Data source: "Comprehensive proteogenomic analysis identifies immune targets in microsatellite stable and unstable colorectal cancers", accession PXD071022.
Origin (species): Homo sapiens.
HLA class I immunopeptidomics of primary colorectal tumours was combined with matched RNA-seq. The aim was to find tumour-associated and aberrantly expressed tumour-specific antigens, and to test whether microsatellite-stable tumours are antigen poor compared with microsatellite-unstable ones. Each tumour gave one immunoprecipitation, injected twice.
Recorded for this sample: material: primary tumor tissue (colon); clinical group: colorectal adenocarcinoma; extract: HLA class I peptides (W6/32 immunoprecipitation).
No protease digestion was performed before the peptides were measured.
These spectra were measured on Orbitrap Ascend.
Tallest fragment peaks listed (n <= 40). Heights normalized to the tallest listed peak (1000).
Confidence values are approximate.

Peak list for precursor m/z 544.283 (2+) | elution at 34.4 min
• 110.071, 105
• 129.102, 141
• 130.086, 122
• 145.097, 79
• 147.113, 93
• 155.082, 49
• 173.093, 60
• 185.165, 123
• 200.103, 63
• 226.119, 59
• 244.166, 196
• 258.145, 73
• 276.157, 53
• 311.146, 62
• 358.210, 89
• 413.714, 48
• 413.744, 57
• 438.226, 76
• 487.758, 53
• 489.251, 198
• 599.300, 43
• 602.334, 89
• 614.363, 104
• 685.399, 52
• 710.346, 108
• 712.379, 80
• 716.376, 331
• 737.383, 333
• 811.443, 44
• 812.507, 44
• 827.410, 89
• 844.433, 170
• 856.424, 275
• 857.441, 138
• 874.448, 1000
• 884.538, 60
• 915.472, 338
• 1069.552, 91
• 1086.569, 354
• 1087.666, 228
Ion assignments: 147.113 y1+, 244.166 y2+, 358.210 y3+, 489.251 y4+, 602.334 y5+, 716.376 y6+, 844.433 y7+, 915.472 y8+, 173.093 b2+, 129.102 y1-H2O+, 130.086 y1-NH3+, 827.410 y7-NH3+, 155.082 b2-H2O+, 226.119 b3-H2O+, 145.097 a2+
First choice: ATAQNIMNPK
Certainty: 0.99
Share of listed intensity explained: 36%; Protein: Ankyrin repeat and SAM domain-containing protein 4B (ANKS4B, Q8N8V4); Measured neutral mass: 1086.551 Da; Order not fixed by the main ion series: A1-T2